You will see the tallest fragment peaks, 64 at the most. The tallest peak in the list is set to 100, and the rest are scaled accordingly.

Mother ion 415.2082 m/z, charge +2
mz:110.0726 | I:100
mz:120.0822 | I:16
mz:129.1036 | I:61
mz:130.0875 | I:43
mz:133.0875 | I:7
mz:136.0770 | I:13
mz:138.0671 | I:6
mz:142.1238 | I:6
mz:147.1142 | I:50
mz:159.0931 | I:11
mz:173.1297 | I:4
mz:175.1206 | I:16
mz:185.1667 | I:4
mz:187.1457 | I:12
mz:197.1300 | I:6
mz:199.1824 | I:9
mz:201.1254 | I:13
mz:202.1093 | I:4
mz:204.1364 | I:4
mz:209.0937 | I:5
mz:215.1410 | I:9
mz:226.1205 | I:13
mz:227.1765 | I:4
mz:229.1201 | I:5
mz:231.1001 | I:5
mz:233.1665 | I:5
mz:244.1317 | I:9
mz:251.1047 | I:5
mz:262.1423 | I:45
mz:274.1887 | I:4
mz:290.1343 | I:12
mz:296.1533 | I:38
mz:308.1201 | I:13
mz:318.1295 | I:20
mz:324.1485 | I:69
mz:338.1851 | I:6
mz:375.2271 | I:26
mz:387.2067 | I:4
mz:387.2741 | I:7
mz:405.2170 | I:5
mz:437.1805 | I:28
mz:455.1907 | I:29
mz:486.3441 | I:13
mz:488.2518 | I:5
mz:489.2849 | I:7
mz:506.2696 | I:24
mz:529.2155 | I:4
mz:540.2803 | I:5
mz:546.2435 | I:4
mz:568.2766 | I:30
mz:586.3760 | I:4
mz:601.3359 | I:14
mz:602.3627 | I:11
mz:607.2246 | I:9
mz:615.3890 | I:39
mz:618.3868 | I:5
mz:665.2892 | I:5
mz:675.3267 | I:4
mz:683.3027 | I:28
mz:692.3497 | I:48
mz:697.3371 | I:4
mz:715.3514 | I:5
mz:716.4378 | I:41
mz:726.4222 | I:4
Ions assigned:
147.1142,y1
262.1423,y2
375.2271,y3
506.2696,y4
692.3497,y5
324.1485,b2
455.1907,b3
568.2766,b4
683.3027,b5
129.1036,y1-H2O
130.0875,y1-NH3
244.1317,y2-H2O
675.3267,y5-NH3
437.1805,b3-H2O
665.2892,b5-H2O
296.1533,a2
540.2803,a4
201.1254,int(LD-CO)
229.1201,int(LD)
290.1343,int(WM-CO)
318.1295,int(WM)
546.2435,int(WMLD)
110.0726,immonium H
159.0931,immonium W
Potential peptides: {"HWMLDK": "98%"}
Error: +8.0 ppm
Stretches of unproven order: none

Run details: Source species: Homo sapiens. The sample was digested using trypsin. Fragmentation was done with HCD.